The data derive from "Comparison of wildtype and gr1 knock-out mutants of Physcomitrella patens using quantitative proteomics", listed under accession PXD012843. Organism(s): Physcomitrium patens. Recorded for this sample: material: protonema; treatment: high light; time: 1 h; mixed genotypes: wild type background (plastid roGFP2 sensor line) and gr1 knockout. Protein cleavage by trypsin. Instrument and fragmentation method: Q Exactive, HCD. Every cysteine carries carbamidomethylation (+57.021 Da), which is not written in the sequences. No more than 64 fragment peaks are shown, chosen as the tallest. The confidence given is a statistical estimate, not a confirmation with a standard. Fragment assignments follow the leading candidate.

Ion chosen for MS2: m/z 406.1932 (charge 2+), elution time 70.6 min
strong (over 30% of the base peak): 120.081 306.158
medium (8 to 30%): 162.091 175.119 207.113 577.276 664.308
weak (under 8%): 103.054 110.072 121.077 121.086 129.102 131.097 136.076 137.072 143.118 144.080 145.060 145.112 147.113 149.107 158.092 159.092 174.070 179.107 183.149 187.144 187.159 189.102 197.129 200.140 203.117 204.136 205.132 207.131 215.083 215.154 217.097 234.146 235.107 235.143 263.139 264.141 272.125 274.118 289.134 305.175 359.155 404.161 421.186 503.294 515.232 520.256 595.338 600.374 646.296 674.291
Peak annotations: y1 +R = 175.119, y2 +M = 306.158, y3 +D = 421.186, y4 +V = 520.256, y5 +G = 577.276, y6 +S = 664.308, b2 +FS = 235.107, y1-NH3 = 158.092, y2-NH3 = 289.134, y3-NH3 = 404.161, y6-H2O = 646.296, b2-H2O = 217.097, b3-H2O = 274.118, a2 = 207.113, int(SG) = 145.060, int(GVD) = 272.125, int(SGVD) = 359.155, Imm-F = 120.081, Imm-F 13C = 121.086
Sequence: FSGVDMR (99%)
PTMs: none; Share of listed intensity explained: 73%; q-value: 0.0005; Source protein: 30S ribosomal protein S9, chloroplastic (LOC112272821, A9TQQ5); Neutral mass: 810.372 Da; Order taken from the database: none